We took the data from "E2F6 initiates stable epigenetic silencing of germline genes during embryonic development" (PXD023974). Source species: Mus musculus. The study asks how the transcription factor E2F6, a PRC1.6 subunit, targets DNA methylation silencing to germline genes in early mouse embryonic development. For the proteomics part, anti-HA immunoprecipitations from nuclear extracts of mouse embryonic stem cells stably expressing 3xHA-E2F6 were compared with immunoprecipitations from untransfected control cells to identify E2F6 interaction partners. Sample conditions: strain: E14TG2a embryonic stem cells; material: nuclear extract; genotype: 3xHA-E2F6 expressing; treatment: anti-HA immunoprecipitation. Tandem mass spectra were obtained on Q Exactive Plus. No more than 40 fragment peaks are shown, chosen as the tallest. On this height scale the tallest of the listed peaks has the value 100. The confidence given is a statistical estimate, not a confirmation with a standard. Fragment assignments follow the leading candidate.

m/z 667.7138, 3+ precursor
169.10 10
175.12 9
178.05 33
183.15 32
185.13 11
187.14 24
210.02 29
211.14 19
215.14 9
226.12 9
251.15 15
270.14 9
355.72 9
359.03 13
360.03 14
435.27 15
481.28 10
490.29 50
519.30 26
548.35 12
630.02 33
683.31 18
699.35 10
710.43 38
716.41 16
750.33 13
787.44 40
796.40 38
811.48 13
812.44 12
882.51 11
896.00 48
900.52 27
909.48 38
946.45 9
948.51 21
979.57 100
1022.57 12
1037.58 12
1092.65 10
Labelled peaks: none made
Candidate: no confident match